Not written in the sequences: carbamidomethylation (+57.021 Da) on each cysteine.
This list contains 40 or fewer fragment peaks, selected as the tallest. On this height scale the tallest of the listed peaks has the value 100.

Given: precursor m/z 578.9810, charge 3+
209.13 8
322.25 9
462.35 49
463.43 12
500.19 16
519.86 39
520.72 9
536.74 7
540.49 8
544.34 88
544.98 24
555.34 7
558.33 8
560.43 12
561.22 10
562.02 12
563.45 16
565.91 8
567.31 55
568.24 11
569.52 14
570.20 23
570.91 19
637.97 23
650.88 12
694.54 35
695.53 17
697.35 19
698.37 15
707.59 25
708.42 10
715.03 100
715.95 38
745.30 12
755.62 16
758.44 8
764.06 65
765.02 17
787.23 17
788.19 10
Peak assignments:
y9(2+)	519.86
y11(2+)	650.88
y12(2+)	707.59
y13(2+)	764.06
y14(3+)	555.34
b2	209.13
b3	322.25
b6	697.35
What it could be:
* AHLLFDLHQTVDGLR (confidence 0.99)
PTMs: none
Calculated mass: 1733.9213 Da
Precursor error: -0.1 ppm
Share of listed intensity explained: 20%
Bond coverage: 5 of 14
Neutral mass: 1733.921 Da
Stretches of unproven order: F5-D6, L7-R15

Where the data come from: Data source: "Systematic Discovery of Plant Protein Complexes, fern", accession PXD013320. Source species: Ceratopteris richardii. Recorded for this sample: run type: fraction series; material: frond extract; extract: native extract, size exclusion chromatography. Digestion was done with trypsin. Instrument | Orbitrap Fusion. Fragment tolerance: 0.5 m/z.